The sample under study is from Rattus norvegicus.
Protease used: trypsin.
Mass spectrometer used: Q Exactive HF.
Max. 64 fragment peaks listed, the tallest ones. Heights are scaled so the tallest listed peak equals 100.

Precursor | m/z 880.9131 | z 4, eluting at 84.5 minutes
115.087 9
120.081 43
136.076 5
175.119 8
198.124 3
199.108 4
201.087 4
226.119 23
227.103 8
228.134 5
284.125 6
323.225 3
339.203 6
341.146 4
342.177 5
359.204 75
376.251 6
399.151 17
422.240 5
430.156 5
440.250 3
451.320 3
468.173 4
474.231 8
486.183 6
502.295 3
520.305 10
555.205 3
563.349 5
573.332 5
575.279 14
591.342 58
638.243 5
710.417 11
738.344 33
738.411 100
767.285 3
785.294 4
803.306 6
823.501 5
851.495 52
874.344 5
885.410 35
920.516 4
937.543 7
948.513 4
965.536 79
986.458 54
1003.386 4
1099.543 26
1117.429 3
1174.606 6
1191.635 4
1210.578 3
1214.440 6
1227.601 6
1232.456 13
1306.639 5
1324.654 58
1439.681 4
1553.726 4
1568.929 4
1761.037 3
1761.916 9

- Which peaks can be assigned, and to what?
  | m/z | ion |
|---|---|
| 175.12 | y1 |
| 359.20 | y3 |
| 474.23 | y4 |
| 575.28 | y5 |
| 738.34 | y6 |
| 885.41 | y7 |
| 986.46 | y8 |
| 1099.54 | y9 |
| 1227.60 | y10 |
| 1324.65 | y11 |
| 1439.68 | y12 |
| 1553.73 | y13 |
| 376.25 | b1 |
| 520.31 | b3 |
| 591.34 | b4 |
| 738.41 | b5 |
| 851.50 | b6 |
| 965.54 | b7 |
| 1191.64 | b9 |
| 342.18 | y3-17 |
| 1210.58 | y10-17 |
| 1306.64 | y11-18 |
| 502.30 | b3-18 |
| 573.33 | b4-18 |
| 948.51 | b7-17 |
| 1174.61 | b9-17 |
| 563.35 | a4 |
| 710.42 | a5 |
| 823.50 | a6 |
| 937.54 | a7 |
| 198.12 | int PQ-28 |
| 199.11 | int PE-28 |
| 201.09 | int EA |
| 226.12 | int PQ |
| 227.10 | int PE |
| 228.13 | int LN |
| 284.13 | int PEG |
| 339.20 | int PQL |
| 341.15 | int NPE |
| 399.15 | int PEGD |
| 430.16 | int AEND |
| 440.25 | int PQLT |
| 486.18 | int PEGDS |
| 120.08 | immonium F |
| 136.08 | immonium Y |

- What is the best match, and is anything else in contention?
  [+304.2071]-AGSAFLNPEGDSSTEAENDPQLTFYTDPSR, 99%

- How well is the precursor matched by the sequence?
  From the calculated m/z, 880.9132, an error of -0.2 ppm follows.

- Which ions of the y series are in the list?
  y1, y3, y4, y5, y6, y7, y8, y9, y10, y11, y12 and y13.

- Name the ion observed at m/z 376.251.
  The identity of the m/z 376.251 peak is b1: the first residue (A), charge 1+.

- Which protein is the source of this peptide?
  RCG46046 (Astn1, A6ID38), residues 338 to 367.